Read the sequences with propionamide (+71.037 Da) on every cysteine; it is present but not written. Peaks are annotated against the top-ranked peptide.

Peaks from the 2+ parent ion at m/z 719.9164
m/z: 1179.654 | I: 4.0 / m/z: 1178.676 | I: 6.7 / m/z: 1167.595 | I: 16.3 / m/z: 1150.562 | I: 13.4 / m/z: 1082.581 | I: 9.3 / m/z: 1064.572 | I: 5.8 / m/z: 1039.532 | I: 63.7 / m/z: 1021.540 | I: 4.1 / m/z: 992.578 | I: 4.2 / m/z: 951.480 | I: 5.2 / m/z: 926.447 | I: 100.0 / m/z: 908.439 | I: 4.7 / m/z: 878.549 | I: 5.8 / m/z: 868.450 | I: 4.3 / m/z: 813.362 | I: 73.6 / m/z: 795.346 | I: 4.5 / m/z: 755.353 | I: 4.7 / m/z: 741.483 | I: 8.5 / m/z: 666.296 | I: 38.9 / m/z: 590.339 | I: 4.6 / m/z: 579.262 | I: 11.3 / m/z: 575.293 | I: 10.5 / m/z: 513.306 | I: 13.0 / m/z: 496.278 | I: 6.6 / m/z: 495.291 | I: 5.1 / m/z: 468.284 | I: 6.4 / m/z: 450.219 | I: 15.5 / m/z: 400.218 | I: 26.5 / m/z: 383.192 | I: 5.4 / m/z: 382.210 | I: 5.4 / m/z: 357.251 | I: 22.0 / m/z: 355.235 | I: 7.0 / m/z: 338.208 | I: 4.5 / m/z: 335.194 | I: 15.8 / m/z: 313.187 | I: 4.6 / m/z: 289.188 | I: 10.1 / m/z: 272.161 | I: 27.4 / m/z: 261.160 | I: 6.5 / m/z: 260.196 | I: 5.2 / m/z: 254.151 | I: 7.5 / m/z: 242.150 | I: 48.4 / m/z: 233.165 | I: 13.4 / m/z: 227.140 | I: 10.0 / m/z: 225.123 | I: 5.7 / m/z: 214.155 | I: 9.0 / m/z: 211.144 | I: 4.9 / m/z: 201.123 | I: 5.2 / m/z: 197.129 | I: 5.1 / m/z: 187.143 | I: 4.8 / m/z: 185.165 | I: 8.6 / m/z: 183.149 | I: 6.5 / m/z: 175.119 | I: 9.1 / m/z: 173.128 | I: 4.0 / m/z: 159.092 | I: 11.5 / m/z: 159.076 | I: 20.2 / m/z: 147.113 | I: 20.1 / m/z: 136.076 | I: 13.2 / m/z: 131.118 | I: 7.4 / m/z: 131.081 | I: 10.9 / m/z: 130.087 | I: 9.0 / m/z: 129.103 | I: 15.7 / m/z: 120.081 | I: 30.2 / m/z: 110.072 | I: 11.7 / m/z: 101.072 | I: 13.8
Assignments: y1 +K = 147.113, y2 +L = 260.196, y3 +P = 357.251, y7 = 741.483, y8 +H = 878.549, y9 +N = 992.578, y10 +W = 1178.676, b2 +FI = 261.160, b6 = 755.353, b7 +I = 868.450, b9 +TL = 1082.581, b10 +P = 1179.654, y1-H2O = 129.103, y1-NH3 = 130.087, b8-H2O = 951.480, b9-H2O = 1064.572, a2 = 233.165, int. GIT-H2O = 254.151, int. GIT = 272.161, imm(H) = 110.072, imm(F) = 120.081, imm(W) = 159.092
Putative peptide: FIWNHGITLPLK, firm
Modified residues: none; Mass error: +3.5 ppm; Share of listed intensity explained: 27%; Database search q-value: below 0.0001; Precursor neutral mass: 1437.818 Da; Residues whose order the peaks leave open: F1-I2, T8-L9

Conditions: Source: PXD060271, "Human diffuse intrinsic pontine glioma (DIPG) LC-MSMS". This sample is of Homo sapiens origin. Proteolysis: trypsin. Tandem mass spectra were obtained on Q Exactive HF by means of HCD fragmentation.